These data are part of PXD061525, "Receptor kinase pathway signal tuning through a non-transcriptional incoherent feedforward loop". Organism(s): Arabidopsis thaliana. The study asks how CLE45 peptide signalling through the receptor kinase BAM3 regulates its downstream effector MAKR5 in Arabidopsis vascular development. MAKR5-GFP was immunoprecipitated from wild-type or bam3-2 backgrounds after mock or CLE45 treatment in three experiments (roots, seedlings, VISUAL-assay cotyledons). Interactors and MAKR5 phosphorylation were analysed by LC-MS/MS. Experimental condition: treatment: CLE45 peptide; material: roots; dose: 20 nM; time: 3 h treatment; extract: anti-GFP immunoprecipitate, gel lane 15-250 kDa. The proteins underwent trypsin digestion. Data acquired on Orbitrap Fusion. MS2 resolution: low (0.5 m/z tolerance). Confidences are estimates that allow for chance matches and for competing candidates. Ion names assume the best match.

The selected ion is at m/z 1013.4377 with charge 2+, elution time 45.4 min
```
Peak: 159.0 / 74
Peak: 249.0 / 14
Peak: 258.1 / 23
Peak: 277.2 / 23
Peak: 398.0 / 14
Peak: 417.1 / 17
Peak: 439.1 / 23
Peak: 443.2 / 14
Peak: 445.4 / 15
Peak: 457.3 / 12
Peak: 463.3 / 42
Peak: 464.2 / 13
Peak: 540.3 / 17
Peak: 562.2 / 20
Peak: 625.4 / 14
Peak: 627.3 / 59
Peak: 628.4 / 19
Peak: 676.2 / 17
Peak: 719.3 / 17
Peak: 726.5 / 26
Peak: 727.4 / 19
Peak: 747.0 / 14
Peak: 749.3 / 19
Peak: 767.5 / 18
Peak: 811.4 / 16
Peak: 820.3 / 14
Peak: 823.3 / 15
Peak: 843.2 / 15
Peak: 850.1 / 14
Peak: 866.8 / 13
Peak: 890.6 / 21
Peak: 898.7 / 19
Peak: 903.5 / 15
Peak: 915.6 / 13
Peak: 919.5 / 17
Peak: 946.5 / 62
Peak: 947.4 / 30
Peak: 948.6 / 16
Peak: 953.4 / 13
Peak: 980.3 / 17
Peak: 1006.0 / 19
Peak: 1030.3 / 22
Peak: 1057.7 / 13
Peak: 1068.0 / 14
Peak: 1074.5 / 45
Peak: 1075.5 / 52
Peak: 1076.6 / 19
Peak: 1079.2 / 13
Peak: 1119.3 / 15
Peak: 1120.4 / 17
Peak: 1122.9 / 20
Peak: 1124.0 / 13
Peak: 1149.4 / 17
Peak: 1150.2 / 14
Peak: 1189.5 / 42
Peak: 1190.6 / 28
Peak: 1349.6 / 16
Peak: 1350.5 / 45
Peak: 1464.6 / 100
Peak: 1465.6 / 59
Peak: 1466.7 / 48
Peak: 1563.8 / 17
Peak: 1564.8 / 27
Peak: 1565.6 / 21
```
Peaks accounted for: {"159.0": "Imm-W", "249.0": "a2", "277.2": "b2", "439.1": "y3", "463.3": "b3", "464.2": "b3 M+1", "540.3": "y4", "562.2": "b4", "627.3": "y5", "628.4": "y5 M+1", "726.5": "y6", "946.5": "y8", "947.4": "y8 M+1", "1074.5": "y9", "1120.4": "b9-NH3", "1189.5": "y10", "1190.6": "y10 M+1", "1349.6": "y11", "1464.6": "y12", "1465.6": "y12 M+1", "1563.8": "y13"}
Proposed sequence: EFWVDC[+57.0215]DQGYVSTTYR (very high, 99%)
Modifications: carbamidomethylation on C6
Molecular formula: C90H124N22O30S
Theoretical neutral mass: 2024.8574 Da
Precursor error: +1.7 ppm
Bond coverage: 11 of 15
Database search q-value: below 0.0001
Precursor neutral mass: 2024.861 Da
Stretches of unproven order: E1-F2, G9-Y10, T14-R16